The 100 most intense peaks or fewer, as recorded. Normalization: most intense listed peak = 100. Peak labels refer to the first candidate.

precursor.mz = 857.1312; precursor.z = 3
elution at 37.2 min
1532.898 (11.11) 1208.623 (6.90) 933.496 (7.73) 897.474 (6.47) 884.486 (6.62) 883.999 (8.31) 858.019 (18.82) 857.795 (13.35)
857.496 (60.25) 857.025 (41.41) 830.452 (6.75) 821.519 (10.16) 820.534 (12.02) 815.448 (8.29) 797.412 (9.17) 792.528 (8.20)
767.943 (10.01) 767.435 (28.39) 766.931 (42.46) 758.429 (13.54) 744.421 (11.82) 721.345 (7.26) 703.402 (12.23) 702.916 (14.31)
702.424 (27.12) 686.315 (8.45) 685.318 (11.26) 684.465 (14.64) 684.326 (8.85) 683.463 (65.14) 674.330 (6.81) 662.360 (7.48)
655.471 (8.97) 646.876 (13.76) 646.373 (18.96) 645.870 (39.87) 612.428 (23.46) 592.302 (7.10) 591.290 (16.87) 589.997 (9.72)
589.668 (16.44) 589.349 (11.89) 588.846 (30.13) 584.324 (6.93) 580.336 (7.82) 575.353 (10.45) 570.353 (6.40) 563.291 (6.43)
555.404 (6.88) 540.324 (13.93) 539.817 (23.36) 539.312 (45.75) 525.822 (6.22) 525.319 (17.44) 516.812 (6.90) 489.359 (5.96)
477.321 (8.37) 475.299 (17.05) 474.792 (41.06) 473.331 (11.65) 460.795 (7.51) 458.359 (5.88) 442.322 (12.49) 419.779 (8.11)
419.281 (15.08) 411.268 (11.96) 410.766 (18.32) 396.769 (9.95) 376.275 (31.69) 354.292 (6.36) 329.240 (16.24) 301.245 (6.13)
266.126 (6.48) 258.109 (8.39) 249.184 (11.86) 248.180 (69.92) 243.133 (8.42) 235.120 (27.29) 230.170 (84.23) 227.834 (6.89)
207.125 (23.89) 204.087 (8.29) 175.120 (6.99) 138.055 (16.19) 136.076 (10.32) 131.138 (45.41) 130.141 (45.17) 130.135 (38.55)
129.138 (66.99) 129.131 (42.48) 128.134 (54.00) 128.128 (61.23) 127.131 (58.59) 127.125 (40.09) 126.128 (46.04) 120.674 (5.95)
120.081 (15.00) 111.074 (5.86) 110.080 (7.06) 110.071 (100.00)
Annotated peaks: 110.07 imm. H | 230.17 whole tag | 129.14 reporter | 683.46 b5 | 128.13 reporter | 127.13 reporter | 128.13 reporter | 126.13 reporter | 539.31 b8²⁺ | 131.14 reporter | 130.14 reporter | 129.13 reporter | 766.93 b12²⁺ | 474.79 b7²⁺ | 127.13 reporter | 645.87 b10²⁺ | 130.14 reporter | 588.85 b9²⁺ | 767.44 b12²⁺+i | 235.12 internal PH | 702.42 b11²⁺ | 207.13 internal PH-CO | 612.43 b4 | 539.82 b8²⁺+i | 646.37 b10²⁺+i | 410.77 b6²⁺ | 591.29 internal PHVQE | 329.24 b1 | 684.47 b5+i | 646.88 b10²⁺+2i | 758.43 b12-NH3²⁺ | 442.32 b2 | 820.53 b6 | 411.27 b6²⁺+i | 589.35 b9²⁺+i | 767.94 b12²⁺+2i | 655.47 a5 | 243.13 internal LE | 258.11 internal QE | 884.00 b14²⁺ | 815.45 b13²⁺ | 792.53 a6 | 580.34 b9-NH3²⁺ | 555.40 b3 | 266.13 internal HQ | 301.25 a1 | 111.07 imm. H+i
Sequence: (tmt)-VILGAHQEVNLEPHVQEIEVS - 99%
Modifications: a TMT 6/10/11-plex tag on the N-terminus
Elemental formula: C111[13C]4H186N29[15N]O36
Calculated monoisotopic mass: 2568.3751 Da
Precursor mass error: -1.3 ppm
Explained intensity: 67%
Bonds covered: 14 of 20
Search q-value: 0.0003
Protein's organism: Homo sapiens
Peptide ends: one end was not made by the enzyme
Stretches of unproven order: V15-S21

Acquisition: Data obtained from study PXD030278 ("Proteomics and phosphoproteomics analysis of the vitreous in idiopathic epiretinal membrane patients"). The biological source of the sample is Homo sapiens. Conditions of this sample: material: vitreous humor. The protein sample was treated with trypsin for digestion. Recorded with HCD fragmentation (instrument: Orbitrap Exploris 480).